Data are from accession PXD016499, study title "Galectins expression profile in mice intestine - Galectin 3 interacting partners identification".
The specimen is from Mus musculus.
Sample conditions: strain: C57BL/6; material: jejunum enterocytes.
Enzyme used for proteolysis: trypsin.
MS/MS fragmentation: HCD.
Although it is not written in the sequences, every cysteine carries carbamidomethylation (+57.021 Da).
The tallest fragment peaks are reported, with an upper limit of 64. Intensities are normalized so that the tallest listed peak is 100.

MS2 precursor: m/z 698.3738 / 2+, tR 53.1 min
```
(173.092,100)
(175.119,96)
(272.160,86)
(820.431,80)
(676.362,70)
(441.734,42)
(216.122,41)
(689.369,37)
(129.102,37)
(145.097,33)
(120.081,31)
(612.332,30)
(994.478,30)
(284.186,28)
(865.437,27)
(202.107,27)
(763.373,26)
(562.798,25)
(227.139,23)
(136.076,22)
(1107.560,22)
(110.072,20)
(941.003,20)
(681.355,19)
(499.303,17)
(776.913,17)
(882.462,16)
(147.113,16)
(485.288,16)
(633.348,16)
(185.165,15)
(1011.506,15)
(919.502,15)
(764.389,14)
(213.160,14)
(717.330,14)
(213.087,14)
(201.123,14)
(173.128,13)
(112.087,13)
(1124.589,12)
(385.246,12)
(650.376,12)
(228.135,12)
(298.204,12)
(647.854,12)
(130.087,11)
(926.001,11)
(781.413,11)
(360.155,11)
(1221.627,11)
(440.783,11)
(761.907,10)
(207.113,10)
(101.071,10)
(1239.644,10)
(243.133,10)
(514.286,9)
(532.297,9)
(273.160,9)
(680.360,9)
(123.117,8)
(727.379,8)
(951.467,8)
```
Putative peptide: TAVLETMTAFRR
Assignment confidence: confident, 99%
Modified residues: none; Formula: C60H102N18O18S; Precursor neutral mass: 1394.733 Da; Order not shown by the fragments: T8-R11
Fragment matches: immonium R-NH3 = 112.087 | immonium F = 120.081 | a2+ = 145.097 | b2+ = 173.092 | y1+ = 175.119 | internal-VL-CO = 185.165 | internal-VL = 213.160 | internal-LE = 243.133 | b3+ = 272.160 | b4+ = 385.246 | y7++ = 441.734 | b5+ = 514.286 | y4-NH3+ = 532.297 | y9++ = 562.798 | y10++ = 612.332 | y5-NH3+ = 633.348 | y11++ = 647.854 | y5+ = 650.376 | precursor-H2O++ = 689.369 | y6-NH3+ = 764.389 | y6+ = 781.413 | y7-NH3+ = 865.437 | y7+ = 882.462 | y8-NH3+ = 994.478 | y8+ = 1011.506 | y9-NH3+ = 1107.560 | y9+ = 1124.589 | b11+ = 1221.627